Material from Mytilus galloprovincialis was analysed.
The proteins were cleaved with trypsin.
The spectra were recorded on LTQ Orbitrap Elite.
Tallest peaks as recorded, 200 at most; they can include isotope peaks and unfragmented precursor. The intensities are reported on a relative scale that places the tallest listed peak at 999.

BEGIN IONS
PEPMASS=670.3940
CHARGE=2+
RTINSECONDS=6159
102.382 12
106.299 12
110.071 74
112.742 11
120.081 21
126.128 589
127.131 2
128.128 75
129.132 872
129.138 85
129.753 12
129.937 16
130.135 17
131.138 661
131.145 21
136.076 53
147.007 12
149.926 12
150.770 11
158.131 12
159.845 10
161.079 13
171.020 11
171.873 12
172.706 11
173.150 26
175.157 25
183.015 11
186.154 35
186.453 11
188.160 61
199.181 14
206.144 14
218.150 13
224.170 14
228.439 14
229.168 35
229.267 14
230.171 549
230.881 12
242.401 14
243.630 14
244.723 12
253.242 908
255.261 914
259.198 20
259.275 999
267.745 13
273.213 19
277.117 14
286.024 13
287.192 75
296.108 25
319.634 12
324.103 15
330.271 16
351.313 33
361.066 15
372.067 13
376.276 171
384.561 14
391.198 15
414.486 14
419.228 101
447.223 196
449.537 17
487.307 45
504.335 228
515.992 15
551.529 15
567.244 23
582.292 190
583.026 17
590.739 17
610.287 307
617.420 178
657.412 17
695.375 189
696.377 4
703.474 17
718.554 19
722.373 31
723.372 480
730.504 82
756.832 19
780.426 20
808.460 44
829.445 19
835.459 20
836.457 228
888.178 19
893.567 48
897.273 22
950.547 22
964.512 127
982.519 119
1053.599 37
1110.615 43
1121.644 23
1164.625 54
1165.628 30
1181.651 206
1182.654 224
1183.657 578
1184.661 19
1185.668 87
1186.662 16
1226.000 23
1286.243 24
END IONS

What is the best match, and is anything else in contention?
#1 [TMT6plex]-GC[Carbamidomethyl]YLIQK[TMT6plex] - 99%

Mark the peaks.
- 126.13: reporter ion
- 127.13: reporter ion
- 128.13: reporter ion
- 129.13: reporter ion
- 129.14: reporter ion
- 130.14: reporter ion
- 131.14: reporter ion
- 131.15: reporter ion
- 136.08: immonium Y
- 230.17: whole tag
- 259.20: a1+
- 287.19: b1+
- 376.28: y1+
- 419.23: a2+
- 447.22: b2+
- 487.31: y2-NH3+
- 504.34: y2+
- 582.29: a3+
- 610.29: b3+
- 617.42: y3+
- 695.38: a4+
- 696.38: a4+ 13C
- 723.37: b4+
- 730.50: y4+
- 808.46: a5+
- 836.46: b5+
- 893.57: y5+
- 964.51: b6+
- 1053.60: y6+

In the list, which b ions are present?
b1, b2, b3, b4, b5 and b6.

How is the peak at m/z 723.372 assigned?
m/z 723.372 is identified as b4+, representing the first 4 residues (GCYL), charge 1+.

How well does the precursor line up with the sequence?
With a calculated m/z of 670.3940, the error comes to -0.1 ppm.